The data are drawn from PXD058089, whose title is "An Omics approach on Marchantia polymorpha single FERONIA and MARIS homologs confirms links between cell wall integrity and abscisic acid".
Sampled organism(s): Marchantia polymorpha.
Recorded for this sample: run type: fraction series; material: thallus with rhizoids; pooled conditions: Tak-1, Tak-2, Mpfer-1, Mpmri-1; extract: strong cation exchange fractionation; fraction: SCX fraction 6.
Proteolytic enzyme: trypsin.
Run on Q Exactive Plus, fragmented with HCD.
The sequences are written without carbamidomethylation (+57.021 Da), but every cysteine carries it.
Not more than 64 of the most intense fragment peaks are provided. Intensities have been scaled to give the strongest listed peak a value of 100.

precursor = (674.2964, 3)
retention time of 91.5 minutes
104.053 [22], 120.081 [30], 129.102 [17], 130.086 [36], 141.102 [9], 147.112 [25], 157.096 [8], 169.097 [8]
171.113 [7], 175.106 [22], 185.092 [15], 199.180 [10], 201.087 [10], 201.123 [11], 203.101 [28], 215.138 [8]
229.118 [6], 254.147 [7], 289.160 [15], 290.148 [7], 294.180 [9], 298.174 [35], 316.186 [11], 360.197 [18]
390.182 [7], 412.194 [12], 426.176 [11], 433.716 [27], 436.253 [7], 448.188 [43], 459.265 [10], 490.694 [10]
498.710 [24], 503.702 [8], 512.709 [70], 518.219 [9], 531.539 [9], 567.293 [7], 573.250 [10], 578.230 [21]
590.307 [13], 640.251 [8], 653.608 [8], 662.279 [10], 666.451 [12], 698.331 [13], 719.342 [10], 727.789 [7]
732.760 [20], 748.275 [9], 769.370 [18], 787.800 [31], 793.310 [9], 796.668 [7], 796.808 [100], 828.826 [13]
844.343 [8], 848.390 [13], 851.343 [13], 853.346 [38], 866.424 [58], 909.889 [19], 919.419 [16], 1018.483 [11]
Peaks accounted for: [(104.05, "immonium M"), (120.08, "immonium F"), (129.10, "y1-H2O"), (130.09, "y1-NH3"), (141.10, "int(PA-CO)"), (147.11, "y1"), (169.10, "int(PA)"), (175.11, "a2"), (185.09, "b2-H2O"), (203.10, "b2"), (215.14, "int(TI)"), (290.15, "int(AAF)"), (294.18, "y2"), (298.17, "b3-H2O"), (316.19, "b3"), (433.72, "y8^2+"), (436.25, "y4"), (567.29, "y5"), (573.25, "int(PAMMAA)"), (698.33, "y6"), (748.28, "y13^2+"), (769.37, "y7"), (787.80, "y14-H2O^2+"), (796.81, "y14^2+"), (844.34, "y15-H2O^2+"), (853.35, "y15^2+"), (866.42, "y8"), (909.89, "y16^2+")]
Proposed peptides:
1. TTILPSEDEMPAMMAAFK plus a calcium ion in place of two protons (+37.947 Da), site not determined (0.90)
Protein: Aminotransferase class I/classII large domain-containing protein (AXG93_4689s1670, A0A176WKI5); Location: 446-463